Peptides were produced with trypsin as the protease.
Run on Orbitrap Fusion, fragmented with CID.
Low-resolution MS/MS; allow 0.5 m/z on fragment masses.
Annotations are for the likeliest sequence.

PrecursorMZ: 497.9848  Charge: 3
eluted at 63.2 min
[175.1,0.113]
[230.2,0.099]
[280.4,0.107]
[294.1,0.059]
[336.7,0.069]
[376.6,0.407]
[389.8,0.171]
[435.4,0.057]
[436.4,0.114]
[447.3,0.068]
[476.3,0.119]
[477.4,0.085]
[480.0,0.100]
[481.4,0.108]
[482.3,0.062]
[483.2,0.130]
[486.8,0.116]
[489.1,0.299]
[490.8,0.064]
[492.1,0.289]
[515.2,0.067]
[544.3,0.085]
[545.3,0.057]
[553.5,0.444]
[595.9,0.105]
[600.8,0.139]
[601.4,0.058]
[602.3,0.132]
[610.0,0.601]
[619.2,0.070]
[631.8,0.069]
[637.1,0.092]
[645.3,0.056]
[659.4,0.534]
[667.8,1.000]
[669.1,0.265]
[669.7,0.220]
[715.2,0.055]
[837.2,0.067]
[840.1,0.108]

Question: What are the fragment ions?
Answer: y1 (175.1); b4 2+ (436.4); b6 2+ (553.5); b7 2+ (610.0); b8 2+ (659.4); b6-H2O 2+ (544.3); p-H2O 3+ (492.1)

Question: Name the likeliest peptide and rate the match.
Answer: (+229.16)-K(+229.16)IGNFSIVR
Confidence: 90%

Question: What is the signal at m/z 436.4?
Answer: The peak at m/z 436.4 is the ion b4 2+, which here means the first 4 residues (KIGN), charge 2+.